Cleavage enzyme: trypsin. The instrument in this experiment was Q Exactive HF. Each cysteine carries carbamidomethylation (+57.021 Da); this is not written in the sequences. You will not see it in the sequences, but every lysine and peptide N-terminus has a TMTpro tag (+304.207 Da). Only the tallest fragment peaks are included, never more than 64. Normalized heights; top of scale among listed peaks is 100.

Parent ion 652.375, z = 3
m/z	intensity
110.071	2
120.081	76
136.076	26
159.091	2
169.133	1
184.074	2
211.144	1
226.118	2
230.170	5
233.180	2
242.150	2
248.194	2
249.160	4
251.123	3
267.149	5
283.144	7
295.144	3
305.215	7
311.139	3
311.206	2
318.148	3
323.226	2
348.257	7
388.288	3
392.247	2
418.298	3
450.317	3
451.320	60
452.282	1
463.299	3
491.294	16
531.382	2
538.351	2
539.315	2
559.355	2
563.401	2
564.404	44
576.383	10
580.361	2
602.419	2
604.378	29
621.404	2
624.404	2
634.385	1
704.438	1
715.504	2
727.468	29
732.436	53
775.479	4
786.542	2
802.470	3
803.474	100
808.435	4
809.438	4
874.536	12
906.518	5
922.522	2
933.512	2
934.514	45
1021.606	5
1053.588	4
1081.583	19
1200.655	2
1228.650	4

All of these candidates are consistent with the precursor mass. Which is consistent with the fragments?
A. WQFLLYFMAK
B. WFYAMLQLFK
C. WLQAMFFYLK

Selected: C, WLQAMFFYLK.

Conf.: 99%
Interpreted peaks: 451.320 (y1+), 564.404 (y2+), 727.468 (y3+), 874.536 (y4+), 1021.606 (y5+), 491.294 (b1+), 604.378 (b2+), 732.436 (b3+), 803.474 (b4+), 934.514 (b5+), 1081.583 (b6+), 1228.650 (b7+), 463.299 (a1+), 576.383 (a2+), 704.438 (a3+), 775.479 (a4+), 906.518 (a5+), 1053.588 (a6+), 1200.655 (a7+), 242.150 (internal LQ), 267.149 (internal FF-CO), 283.144 (internal FY-CO), 295.144 (internal FF), 311.139 (internal FY), 120.081 (imm(F)), 136.076 (imm(Y)), 159.091 (imm(W)), 305.215 (tag ion)